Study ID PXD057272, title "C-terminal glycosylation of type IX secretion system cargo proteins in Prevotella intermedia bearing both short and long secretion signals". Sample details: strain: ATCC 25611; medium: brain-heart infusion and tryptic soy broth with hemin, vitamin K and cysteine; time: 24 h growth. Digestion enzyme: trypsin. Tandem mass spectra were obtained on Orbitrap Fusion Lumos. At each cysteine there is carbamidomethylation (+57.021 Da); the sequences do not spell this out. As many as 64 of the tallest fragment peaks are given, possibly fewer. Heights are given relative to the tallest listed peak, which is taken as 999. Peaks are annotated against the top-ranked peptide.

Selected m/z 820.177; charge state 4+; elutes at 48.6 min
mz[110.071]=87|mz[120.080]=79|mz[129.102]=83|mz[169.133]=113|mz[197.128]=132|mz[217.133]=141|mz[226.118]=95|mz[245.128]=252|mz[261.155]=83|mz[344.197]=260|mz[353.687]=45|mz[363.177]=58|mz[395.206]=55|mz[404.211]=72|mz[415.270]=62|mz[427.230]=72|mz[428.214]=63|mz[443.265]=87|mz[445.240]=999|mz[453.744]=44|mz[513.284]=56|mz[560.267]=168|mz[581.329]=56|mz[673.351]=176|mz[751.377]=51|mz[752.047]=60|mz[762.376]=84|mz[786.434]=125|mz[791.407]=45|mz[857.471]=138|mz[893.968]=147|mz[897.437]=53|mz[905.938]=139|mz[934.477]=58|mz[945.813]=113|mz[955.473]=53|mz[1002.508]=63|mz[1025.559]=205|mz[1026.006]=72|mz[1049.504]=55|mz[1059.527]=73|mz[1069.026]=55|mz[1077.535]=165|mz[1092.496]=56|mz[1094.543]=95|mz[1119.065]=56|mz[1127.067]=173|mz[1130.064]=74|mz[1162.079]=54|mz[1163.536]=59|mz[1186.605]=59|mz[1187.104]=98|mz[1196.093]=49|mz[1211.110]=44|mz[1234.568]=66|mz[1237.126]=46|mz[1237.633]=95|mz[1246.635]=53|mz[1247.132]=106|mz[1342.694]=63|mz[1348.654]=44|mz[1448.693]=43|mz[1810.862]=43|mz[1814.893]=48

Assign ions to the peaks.
261.155 y2+ +NK, 445.240 y4+ +PS, 560.267 y5+ +D, 673.351 y6+ +L, 786.434 y7+ +L, 857.471 y8+ +A, 1025.559 y10+ +PA, 513.284 y10++, 893.968 y16++, 1094.543 y20++, 1130.064 y21++ +A, 1186.605 y22++ +L, 791.407 y22+++, 1237.126 y23++ +T, 945.813 y26+++ +PQH, 197.128 b2+ +VP, 344.197 b3+ +F, 443.265 b4+ +V, 453.744 b8++, 581.329 b11++ +LAA, 1127.067 b20++, 1211.110 b22++ +PA, 1246.635 b23++ +A, 129.102 y1-H2O+, 427.230 y4-H2O+, 428.214 y4-NH3+, 1237.633 b23-H2O++, 169.133 a2+, 415.270 a4+, 217.133 PF-CO internal, 226.118 PQ internal, 245.128 PF internal, 363.177 PQH internal, 110.071 Imm-H, 120.080 Imm-F, 1187.104 y22++ isotope, 1247.132 b23++ isotope

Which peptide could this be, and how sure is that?
VPFVPQHTLAANTDYRIDVDPAALLDPSNK
Probability: 0.98

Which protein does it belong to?
TonB-dependent receptor (PIOMA14_I_0635, A0A0S3UIA8), residues 710 to 739; it is shared, with other genes numbering 4.

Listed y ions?
y2, y4, y5, y6, y7, y8, y10, y16, y20, y21, y22, y23 and y26.